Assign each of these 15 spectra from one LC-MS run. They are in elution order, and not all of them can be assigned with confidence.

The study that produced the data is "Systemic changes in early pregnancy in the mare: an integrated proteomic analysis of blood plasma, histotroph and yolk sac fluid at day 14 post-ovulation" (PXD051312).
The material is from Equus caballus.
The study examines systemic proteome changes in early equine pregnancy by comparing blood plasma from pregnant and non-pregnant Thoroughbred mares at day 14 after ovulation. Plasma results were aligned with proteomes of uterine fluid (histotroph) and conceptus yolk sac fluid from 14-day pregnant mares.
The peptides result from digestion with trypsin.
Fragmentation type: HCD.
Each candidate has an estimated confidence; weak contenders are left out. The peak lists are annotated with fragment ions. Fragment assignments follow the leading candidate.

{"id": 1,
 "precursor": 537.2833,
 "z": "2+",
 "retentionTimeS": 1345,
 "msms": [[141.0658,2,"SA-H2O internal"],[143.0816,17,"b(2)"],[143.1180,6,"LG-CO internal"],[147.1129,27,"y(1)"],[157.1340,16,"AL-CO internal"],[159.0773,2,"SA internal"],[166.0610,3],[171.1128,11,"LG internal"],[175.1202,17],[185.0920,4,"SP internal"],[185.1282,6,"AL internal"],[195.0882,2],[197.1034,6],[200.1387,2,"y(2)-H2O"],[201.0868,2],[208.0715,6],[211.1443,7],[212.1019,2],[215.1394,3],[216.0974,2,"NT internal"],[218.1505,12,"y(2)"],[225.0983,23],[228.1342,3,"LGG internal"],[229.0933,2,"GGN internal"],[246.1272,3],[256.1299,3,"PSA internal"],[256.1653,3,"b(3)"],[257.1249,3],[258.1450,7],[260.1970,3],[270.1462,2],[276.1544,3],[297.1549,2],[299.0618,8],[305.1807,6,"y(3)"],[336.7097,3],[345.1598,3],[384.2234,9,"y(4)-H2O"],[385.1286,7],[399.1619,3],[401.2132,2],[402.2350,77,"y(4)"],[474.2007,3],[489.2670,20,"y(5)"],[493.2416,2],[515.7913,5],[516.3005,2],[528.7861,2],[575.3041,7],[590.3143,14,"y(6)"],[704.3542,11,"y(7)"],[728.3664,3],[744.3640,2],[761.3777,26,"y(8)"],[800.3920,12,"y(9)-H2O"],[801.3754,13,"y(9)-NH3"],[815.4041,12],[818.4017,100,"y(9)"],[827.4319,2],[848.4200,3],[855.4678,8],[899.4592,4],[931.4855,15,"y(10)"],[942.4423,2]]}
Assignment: AALGGNTSPSAK
Probability: 99%
Precursor mass error: +0.7 ppm | Bonds covered: 10 of 11 | Protein's organism: Equus caballus | Observed mass: 1072.552 Da

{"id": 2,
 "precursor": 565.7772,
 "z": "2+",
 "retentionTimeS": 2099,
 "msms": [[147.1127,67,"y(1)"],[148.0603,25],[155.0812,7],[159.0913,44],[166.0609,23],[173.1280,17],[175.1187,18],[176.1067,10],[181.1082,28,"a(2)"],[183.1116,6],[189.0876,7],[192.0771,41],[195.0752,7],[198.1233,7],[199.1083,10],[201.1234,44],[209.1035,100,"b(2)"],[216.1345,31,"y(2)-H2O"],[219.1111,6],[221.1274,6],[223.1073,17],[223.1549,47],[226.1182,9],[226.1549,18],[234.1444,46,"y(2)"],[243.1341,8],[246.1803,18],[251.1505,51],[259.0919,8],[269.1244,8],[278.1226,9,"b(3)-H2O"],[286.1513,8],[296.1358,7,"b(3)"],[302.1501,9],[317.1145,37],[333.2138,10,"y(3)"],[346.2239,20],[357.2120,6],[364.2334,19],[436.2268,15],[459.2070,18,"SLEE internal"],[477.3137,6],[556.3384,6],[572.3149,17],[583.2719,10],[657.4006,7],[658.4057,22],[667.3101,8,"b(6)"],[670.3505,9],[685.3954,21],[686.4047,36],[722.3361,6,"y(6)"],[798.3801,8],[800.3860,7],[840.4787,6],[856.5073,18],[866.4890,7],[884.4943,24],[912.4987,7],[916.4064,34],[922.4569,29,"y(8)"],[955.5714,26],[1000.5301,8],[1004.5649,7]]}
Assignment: AHSLEEMVSK
Probability: 99%
Precursor mass error: -3.5 ppm | Bonds covered: 7 of 9 | Protein's organism: Equus caballus | Observed mass: 1129.540 Da

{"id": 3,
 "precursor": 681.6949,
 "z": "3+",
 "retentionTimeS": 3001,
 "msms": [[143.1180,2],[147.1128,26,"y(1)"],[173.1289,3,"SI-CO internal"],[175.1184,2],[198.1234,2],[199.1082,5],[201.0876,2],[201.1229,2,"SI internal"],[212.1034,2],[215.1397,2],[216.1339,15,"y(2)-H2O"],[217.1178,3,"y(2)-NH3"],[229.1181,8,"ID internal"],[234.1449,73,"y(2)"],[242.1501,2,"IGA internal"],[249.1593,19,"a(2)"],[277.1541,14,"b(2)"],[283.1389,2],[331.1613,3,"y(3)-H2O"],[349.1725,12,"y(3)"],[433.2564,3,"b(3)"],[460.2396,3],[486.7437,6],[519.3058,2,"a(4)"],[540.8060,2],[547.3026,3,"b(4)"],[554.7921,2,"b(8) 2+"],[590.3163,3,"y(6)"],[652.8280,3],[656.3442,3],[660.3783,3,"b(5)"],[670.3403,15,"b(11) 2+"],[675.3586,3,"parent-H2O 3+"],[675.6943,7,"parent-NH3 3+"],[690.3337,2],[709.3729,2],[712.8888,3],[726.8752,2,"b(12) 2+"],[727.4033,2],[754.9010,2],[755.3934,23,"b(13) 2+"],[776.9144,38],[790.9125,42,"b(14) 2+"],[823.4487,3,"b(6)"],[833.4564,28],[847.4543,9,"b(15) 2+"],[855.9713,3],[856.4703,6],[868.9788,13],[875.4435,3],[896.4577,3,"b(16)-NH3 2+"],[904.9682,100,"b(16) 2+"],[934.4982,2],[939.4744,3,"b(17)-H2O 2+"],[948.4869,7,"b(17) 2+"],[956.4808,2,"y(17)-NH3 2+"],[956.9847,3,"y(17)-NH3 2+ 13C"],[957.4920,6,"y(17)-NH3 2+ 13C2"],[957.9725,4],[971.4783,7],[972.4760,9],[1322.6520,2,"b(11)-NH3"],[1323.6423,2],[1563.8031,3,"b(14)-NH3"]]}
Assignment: IYRNLYREGSSIGAIDSK isolated at M+1
Probability: 99%
Bonds covered: 13 of 17 | Observed mass: 2042.063 Da (M+1 peak)

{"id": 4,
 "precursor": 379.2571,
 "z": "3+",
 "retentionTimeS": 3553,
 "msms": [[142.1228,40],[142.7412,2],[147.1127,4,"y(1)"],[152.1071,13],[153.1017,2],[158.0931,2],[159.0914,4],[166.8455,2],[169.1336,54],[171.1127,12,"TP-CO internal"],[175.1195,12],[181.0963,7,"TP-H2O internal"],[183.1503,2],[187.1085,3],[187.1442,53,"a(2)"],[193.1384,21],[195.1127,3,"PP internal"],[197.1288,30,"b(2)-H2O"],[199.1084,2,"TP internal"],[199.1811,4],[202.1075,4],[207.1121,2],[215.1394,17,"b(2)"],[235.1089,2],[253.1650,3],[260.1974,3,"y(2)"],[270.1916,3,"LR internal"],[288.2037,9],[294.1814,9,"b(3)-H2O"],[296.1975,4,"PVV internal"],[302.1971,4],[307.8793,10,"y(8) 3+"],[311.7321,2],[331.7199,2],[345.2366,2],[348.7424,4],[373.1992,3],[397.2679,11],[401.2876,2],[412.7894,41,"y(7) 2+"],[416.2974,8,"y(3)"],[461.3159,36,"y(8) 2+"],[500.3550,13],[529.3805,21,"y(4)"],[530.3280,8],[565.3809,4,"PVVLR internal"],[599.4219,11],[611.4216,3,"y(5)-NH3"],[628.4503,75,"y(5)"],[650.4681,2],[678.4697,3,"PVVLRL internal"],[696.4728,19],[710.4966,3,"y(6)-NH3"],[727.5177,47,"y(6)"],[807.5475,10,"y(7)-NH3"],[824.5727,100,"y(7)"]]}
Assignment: ITPPVVLRLK
Probability: 99%
Precursor mass error: +0.5 ppm | Bonds covered: 8 of 9 | Observed mass: 1134.749 Da

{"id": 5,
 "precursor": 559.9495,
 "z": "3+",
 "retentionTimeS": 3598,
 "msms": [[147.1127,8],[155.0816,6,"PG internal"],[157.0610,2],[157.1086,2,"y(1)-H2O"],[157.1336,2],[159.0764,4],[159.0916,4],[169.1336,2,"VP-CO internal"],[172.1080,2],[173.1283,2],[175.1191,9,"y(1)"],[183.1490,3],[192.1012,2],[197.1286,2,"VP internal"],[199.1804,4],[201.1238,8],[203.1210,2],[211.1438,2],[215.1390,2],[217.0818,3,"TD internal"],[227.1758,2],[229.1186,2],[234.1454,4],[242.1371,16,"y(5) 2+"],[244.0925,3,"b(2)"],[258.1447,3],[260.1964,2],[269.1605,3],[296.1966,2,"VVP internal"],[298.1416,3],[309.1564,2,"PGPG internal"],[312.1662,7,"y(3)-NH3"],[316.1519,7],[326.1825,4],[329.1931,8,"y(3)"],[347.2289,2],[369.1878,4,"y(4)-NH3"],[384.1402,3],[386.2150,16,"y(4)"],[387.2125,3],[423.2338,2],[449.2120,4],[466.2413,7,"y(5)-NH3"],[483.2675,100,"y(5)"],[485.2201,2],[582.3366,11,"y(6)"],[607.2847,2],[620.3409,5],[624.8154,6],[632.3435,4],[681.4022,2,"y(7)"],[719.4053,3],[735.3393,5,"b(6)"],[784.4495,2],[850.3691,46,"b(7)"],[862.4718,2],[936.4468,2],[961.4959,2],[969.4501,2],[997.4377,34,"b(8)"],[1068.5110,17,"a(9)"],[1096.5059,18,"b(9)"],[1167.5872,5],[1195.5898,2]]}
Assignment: DQYRATDFVVPGPGR
Probability: 99%
Precursor mass error: -0.2 ppm | Bonds covered: 9 of 14 | Protein's organism: Equus caballus | Observed mass: 1676.827 Da

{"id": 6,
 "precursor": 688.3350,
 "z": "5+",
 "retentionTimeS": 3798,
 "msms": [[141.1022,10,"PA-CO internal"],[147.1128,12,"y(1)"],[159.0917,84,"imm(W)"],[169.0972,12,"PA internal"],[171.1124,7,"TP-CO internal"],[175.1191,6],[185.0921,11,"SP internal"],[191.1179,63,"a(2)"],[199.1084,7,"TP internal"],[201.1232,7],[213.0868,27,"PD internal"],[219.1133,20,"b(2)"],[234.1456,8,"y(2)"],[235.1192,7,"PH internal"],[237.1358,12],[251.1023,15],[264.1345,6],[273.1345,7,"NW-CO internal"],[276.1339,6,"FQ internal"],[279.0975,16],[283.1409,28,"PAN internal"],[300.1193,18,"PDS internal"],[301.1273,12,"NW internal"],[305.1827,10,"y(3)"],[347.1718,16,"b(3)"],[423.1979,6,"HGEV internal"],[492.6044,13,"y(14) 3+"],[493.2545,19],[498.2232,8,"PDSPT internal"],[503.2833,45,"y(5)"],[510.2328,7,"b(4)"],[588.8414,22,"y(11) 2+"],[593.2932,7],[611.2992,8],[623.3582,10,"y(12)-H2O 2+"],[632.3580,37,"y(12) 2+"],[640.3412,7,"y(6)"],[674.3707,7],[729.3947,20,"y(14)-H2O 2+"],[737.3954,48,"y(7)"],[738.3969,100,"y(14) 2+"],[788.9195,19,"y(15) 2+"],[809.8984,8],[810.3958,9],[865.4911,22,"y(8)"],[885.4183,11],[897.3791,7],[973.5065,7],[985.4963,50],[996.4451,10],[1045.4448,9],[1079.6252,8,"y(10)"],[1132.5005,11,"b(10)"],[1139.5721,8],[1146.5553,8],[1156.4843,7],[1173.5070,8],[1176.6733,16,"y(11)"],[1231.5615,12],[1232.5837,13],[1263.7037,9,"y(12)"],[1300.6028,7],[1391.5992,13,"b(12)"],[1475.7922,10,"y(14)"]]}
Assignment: AFQYVEAHGEVC[Carbamidomethyl]PANWTPDSPTIKPHPTASK isolated at M+2
Probability: 95%
Bonds covered: 17 of 30 | Observed mass: 3436.639 Da (M+2 peak)

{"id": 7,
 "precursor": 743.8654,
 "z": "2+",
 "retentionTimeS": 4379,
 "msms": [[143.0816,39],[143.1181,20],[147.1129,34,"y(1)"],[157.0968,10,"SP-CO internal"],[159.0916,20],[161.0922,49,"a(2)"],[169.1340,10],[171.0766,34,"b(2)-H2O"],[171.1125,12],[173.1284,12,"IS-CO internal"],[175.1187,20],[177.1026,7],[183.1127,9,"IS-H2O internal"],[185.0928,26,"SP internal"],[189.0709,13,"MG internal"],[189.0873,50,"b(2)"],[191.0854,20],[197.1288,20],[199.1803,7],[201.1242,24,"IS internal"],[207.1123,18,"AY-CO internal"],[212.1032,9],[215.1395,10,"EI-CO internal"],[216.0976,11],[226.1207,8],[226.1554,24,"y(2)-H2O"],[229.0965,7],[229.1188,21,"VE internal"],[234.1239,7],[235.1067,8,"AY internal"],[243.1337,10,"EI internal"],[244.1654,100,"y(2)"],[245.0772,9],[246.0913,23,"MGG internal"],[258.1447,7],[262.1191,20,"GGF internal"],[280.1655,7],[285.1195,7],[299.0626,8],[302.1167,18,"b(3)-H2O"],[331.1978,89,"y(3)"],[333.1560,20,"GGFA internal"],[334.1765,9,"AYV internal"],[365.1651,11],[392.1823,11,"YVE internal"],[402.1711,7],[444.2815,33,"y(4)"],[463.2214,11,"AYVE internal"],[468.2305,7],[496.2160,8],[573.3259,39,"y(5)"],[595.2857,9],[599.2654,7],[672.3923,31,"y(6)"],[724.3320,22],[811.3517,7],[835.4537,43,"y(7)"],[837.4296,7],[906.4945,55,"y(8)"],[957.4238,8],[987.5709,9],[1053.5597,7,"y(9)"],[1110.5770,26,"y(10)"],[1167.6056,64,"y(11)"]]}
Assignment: TSMGGFAYVEISPK
Probability: 99%
Precursor mass error: -0.8 ppm | Bonds covered: 12 of 13 | Protein's organism: Equus caballus | Observed mass: 1485.716 Da

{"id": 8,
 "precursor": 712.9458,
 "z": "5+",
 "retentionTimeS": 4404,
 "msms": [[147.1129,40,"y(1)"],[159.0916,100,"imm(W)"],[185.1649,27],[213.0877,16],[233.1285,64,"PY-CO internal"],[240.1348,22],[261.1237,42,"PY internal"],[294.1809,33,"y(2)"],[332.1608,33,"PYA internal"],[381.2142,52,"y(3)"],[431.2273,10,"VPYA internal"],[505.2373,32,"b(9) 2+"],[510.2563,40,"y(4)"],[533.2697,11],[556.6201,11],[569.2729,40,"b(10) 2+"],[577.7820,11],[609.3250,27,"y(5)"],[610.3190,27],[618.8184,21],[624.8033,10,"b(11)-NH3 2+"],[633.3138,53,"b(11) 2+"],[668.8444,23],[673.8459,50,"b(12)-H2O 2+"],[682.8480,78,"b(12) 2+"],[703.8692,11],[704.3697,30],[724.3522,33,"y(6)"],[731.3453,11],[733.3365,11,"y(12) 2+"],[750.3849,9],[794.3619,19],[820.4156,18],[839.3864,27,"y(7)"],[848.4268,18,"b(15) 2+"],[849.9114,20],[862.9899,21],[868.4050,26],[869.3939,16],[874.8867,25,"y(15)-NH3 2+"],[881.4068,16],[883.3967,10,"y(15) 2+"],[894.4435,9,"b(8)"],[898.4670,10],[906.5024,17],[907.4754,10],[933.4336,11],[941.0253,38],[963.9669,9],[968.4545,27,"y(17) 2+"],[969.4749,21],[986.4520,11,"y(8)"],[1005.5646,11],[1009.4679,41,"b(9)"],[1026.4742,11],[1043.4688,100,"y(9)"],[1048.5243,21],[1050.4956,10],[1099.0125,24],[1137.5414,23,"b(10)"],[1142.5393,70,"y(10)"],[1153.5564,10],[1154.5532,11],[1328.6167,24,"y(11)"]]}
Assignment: GATEHRIEDQKVPYAVQGDHWVGFDDVESFK isolated at M+1
Probability: 99%
Bonds covered: 20 of 30 | Observed mass: 3559.693 Da (M+1 peak)

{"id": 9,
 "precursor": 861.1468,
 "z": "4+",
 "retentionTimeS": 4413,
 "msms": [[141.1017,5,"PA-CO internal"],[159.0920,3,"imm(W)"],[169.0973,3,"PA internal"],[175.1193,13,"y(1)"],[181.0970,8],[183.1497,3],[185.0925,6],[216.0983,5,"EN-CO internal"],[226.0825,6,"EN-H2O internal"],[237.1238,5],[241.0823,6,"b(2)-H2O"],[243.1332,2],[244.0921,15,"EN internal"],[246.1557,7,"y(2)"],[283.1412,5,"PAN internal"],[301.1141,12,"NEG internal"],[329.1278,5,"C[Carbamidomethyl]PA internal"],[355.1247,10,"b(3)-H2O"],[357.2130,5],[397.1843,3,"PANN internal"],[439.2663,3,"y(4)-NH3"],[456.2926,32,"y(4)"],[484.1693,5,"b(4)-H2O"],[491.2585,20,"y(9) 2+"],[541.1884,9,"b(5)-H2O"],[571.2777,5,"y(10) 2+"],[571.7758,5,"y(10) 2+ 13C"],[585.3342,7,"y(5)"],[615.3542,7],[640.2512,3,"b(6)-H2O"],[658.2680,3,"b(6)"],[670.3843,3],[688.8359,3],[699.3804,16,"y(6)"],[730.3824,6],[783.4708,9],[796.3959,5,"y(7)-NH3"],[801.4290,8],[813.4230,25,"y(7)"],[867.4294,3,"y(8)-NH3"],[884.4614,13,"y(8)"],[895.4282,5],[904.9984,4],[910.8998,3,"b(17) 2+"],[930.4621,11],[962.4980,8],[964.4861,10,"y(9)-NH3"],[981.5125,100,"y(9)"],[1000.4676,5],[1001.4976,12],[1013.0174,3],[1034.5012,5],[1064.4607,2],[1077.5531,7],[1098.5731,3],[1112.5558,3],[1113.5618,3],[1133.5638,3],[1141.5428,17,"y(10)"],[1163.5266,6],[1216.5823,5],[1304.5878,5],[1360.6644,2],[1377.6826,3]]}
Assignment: EENEGVYNGSWGGRGEVITTYC[Carbamidomethyl]PANNEPIAR isolated at M+2
Probability: 90%
Bonds covered: 11 of 30 | Protein's organism: Equus caballus | Observed mass: 3440.558 Da (M+2 peak)

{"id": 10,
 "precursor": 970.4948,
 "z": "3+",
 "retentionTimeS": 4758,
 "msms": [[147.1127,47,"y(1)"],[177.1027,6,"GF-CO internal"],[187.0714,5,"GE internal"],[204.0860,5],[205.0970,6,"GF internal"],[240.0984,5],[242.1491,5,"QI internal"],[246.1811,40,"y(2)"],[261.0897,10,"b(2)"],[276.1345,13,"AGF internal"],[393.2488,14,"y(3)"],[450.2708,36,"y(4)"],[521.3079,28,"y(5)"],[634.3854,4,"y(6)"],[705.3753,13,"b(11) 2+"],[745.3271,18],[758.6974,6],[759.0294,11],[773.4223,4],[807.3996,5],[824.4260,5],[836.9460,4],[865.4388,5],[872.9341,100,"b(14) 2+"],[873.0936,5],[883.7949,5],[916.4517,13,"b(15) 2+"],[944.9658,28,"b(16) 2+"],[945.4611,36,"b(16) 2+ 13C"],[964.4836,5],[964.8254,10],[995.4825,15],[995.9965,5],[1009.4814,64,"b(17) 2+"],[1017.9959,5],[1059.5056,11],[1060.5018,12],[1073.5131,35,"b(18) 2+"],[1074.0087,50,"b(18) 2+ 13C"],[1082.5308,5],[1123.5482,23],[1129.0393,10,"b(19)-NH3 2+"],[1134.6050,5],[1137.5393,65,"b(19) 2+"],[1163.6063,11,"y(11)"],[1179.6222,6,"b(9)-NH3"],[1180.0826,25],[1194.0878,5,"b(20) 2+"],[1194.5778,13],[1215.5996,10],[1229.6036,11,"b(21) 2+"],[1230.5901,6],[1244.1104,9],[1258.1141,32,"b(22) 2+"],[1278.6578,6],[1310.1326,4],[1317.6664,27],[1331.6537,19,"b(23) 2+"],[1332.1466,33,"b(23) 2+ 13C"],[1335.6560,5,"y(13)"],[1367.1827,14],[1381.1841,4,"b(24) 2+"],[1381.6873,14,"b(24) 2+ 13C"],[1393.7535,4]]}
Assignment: MEVQRRPWLVNYGDSGEQQIAGFVK isolated at M+2
Probability: 99%
Bonds covered: 14 of 24 | Observed mass: 2908.463 Da (M+2 peak)

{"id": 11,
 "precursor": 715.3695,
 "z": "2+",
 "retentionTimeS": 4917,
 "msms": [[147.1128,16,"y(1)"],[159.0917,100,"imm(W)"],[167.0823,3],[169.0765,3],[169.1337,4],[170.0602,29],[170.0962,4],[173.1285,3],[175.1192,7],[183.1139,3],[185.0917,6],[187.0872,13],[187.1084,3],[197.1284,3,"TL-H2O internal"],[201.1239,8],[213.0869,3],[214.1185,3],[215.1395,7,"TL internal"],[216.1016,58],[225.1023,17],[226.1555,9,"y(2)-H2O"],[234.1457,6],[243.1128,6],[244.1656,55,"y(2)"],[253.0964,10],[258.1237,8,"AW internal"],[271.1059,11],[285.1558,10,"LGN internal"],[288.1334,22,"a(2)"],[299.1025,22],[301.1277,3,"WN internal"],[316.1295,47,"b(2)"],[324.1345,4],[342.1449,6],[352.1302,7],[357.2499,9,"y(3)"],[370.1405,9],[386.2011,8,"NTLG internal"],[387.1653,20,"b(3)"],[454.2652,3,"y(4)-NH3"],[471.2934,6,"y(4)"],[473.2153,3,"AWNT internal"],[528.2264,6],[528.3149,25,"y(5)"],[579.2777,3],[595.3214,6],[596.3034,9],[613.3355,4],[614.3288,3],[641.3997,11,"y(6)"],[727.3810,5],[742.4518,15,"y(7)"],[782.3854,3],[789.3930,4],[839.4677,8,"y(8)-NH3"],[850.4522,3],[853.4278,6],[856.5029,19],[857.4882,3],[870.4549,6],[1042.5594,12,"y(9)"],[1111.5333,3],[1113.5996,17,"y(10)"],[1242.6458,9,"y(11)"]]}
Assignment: WEAWNTLGNLPK isolated at M+1
Probability: 99%
Bonds covered: 10 of 11 | Protein's organism: Equus caballus | Observed mass: 1428.724 Da (M+1 peak)

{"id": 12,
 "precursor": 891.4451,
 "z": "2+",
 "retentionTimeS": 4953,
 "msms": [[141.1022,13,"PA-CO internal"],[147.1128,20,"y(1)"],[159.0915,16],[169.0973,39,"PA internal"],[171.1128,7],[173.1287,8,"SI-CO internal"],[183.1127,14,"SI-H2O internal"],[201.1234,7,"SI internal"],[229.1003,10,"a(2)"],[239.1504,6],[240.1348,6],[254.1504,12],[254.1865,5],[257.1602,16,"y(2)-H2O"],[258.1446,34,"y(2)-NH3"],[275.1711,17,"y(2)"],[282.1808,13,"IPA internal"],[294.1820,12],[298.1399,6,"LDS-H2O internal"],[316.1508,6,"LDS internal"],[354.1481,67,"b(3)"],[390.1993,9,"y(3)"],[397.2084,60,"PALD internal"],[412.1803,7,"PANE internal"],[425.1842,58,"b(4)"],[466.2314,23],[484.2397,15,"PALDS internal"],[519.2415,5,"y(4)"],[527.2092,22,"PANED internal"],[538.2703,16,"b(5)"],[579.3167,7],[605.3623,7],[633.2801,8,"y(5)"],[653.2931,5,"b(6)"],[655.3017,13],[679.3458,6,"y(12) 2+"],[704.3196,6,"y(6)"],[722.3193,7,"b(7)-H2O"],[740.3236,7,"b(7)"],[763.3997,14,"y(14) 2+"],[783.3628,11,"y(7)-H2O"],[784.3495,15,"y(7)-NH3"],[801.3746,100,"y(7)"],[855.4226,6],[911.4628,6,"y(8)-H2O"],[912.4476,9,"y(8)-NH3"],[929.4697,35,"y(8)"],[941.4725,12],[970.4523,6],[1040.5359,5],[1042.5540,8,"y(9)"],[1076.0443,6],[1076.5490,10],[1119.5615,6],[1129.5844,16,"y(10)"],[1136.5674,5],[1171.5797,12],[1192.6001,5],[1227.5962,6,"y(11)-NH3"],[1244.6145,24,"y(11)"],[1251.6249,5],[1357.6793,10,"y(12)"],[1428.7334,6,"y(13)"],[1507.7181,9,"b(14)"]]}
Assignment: C[Pyro-carbamidomethyl]IPALDSIKPANEDQK
Probability: 40%
Observed mass: 1780.876 Da

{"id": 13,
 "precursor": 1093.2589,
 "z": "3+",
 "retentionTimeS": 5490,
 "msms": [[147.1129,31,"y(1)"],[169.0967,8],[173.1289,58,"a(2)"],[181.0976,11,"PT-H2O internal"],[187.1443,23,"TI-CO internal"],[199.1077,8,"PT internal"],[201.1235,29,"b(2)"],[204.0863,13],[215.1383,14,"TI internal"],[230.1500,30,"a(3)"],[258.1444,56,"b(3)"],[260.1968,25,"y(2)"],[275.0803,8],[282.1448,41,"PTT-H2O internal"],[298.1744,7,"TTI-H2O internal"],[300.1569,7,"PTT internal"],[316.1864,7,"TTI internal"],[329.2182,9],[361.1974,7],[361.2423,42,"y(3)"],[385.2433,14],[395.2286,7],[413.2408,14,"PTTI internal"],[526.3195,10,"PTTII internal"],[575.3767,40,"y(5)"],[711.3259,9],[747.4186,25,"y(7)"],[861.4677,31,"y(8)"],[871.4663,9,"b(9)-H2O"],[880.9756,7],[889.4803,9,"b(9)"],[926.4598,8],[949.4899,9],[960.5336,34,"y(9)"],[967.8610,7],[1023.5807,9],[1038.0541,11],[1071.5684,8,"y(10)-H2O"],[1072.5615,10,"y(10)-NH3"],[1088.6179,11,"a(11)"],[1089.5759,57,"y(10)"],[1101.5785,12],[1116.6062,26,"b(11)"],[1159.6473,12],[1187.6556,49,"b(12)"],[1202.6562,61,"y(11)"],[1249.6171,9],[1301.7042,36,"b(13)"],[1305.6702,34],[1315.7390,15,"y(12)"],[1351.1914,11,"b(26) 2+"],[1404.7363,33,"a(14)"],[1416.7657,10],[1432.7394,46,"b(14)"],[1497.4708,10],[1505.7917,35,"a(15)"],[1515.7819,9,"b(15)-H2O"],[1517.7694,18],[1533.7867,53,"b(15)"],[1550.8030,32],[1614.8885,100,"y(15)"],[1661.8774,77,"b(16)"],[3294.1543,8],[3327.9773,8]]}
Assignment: SIGVGFATRQVANMTKPTTIIEVNGDTITIK isolated at M+2
Probability: 99%
Bonds covered: 19 of 30 | Protein's organism: Equus caballus | Observed mass: 3276.755 Da (M+2 peak)

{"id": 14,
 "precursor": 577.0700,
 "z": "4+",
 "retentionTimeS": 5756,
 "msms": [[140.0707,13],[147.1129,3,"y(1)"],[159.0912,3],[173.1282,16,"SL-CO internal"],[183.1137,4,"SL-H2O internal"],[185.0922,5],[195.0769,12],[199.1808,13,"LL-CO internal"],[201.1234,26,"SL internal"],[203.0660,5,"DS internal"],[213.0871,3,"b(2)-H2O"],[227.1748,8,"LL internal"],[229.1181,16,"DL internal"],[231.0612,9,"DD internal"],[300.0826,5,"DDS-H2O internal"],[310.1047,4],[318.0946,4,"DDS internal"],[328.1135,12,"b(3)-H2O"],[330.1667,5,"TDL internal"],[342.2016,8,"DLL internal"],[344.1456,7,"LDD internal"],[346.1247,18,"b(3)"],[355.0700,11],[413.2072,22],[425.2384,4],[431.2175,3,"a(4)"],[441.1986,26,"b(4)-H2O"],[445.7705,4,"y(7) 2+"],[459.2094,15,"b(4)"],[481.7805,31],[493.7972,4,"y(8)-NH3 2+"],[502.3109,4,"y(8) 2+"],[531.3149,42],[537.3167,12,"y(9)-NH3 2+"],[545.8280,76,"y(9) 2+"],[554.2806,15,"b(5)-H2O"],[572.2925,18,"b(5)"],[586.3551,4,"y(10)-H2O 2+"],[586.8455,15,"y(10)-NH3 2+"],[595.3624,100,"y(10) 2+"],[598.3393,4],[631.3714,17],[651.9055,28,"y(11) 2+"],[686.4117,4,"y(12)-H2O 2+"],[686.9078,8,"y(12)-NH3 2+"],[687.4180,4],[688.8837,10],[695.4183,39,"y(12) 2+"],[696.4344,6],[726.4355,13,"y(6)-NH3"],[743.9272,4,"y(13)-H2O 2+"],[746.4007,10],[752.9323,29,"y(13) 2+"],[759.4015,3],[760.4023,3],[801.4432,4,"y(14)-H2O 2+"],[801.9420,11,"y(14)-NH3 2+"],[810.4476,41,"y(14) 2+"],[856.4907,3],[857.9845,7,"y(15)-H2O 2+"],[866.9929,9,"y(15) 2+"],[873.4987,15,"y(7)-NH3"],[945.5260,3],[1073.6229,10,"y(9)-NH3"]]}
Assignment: ETDLLLDDSLVSLFGNRRLK isolated at M+1
Probability: 99%
Bonds covered: 12 of 19 | Observed mass: 2304.251 Da (M+1 peak)

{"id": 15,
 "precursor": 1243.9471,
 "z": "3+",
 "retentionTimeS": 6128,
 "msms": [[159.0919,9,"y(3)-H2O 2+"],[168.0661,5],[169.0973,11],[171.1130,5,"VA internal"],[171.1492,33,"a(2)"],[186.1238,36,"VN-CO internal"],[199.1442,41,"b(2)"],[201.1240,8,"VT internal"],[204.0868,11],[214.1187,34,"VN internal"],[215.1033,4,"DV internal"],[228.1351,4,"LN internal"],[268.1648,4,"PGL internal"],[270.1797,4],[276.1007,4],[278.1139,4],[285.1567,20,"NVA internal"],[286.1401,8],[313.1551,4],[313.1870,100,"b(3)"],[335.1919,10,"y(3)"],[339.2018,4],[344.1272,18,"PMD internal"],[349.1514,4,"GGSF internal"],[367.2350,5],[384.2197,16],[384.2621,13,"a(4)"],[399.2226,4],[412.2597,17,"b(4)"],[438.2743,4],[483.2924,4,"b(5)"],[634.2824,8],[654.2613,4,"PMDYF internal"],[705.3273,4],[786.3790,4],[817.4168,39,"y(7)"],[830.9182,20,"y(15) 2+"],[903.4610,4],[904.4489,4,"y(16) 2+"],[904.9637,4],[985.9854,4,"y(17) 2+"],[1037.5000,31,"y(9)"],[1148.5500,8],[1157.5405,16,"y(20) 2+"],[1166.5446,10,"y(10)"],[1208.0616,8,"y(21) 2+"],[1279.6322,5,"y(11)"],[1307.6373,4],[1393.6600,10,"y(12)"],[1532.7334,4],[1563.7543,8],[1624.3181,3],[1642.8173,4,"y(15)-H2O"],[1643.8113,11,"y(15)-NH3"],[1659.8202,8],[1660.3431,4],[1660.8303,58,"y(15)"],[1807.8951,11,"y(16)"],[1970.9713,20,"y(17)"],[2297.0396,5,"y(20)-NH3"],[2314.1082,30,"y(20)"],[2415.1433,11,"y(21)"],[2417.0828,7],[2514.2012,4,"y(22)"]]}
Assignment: VVNVAGGGSFLDVVTPMDYFPGLNLEGYPNRDSTK isolated at M+1
Probability: 99%
Bonds covered: 16 of 34 | Protein's organism: Equus caballus | Observed mass: 3728.819 Da (M+1 peak)